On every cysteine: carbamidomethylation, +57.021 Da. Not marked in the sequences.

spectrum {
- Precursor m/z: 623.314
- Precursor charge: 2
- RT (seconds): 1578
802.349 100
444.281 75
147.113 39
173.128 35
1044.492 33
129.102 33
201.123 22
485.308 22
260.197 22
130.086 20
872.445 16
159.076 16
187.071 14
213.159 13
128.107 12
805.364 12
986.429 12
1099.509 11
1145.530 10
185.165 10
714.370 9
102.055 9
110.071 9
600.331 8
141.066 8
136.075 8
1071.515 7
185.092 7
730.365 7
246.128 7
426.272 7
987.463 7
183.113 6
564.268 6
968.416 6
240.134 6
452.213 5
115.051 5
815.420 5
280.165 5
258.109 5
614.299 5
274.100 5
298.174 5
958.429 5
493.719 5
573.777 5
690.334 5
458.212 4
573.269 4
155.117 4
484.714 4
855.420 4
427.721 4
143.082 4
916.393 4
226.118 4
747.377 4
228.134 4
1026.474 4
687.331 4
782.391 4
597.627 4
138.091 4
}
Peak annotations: 102.055 Imm-E, 129.102 y1-H2O, 130.086 y1-NH3, 147.113 y1, 173.128 internal-SL-CO, 183.113 internal-SL-H2O, 185.092 internal-PS, 201.123 internal-SL, 246.128 a2, 260.197 y2, 280.165 internal-PSL-H2O, 298.174 internal-PSL, 426.272 y4-H2O, 444.281 y4, 484.714 b8-H2O^2, 493.719 b8^2, 614.299 precursor-H2O^2, 687.331 b5, 802.349 b6, 968.416 b8-H2O, 986.429 b8, 1071.515 a9, 1099.509 b9
Peptide: CLQREDPSLK
Match confidence: high
Mods: only the fixed ones; Chemical formula: C51H88N16O18S; Explained intensity: 58%; Bond coverage: 4 of 9; Source protein: Ribosome-releasing factor 2, mitochondrial (GFM2, Q969S9); Protein positions: 511-520

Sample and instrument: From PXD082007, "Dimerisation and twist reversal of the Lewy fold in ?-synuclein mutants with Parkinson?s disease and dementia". Biological source: Homo sapiens. The digesting enzyme was trypsin. The data were collected using HCD fragmentation.